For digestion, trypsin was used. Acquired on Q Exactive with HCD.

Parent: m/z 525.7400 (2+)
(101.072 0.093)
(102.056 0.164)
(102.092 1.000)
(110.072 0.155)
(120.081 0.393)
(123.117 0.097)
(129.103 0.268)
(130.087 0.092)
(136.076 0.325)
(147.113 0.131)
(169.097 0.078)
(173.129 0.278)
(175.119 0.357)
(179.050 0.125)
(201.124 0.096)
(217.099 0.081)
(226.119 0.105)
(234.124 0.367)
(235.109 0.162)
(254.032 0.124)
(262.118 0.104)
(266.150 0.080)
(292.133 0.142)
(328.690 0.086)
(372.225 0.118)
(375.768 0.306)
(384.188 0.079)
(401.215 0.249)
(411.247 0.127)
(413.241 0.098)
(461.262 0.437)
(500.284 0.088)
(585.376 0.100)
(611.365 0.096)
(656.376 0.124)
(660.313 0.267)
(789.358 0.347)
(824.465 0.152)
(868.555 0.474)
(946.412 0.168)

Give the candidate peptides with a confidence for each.
NFEC[Carbamidomethyl]VPER
Conf.: high, 99%
Runners-up: none close

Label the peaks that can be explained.
102.056 [imm E]; 120.081 [imm F]; 175.119 [y1]; 234.124 [a2]; 262.118 [b2]; 384.188 [y3-NH3]; 401.215 [y3]; 500.284 [y4]; 660.313 [y5]; 789.358 [y6]

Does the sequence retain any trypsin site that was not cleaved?
No site was missed.

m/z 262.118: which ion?
m/z 262.118 is assigned as b2, that is, the first 2 residues (NF), charge 1+.

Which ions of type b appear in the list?
b2.